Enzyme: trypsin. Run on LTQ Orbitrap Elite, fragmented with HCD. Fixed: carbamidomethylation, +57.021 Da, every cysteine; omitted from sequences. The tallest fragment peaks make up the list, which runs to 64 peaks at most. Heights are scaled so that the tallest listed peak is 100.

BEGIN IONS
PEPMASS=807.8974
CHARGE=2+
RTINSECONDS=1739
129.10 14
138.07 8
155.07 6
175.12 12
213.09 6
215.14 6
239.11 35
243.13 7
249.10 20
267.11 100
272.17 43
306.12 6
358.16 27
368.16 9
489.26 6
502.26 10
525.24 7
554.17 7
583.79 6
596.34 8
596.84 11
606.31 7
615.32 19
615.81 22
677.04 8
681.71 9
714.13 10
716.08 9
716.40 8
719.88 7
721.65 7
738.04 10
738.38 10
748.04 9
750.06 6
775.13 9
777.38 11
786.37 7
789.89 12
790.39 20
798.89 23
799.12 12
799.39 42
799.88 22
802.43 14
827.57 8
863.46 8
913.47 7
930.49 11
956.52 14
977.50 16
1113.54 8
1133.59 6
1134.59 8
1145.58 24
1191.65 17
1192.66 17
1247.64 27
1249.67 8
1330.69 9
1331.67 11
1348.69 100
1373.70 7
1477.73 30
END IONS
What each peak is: [(175.12, "y1+"), (272.17, "y2+"), (502.26, "y4+"), (716.40, "y6+"), (863.46, "y7+"), (977.50, "y8+"), (489.26, "y8++"), (1133.59, "y10+"), (1247.64, "y12+"), (1348.69, "y13+"), (1477.73, "y14+"), (267.11, "b2+"), (368.16, "b3+"), (1113.54, "b11+"), (615.32, "y12-H2O++"), (615.81, "y12-NH3++"), (1330.69, "y13-H2O+"), (1331.67, "y13-NH3+"), (249.10, "b2-H2O+"), (239.11, "a2+"), (798.89, "precursor-H2O++"), (799.39, "precursor-NH3++"), (215.14, "int(TL)"), (1134.59, "y10+ iso1")]
Possible peptides:
  HETGGGVNFTLTQ[Deamidated]PR (0.98)
Monoisotopic mass: 1613.7798 Da
Error: +0.3 ppm
Matched intensity: 58%
Bond coverage: 10 of 14
Measured neutral mass: 1613.780 Da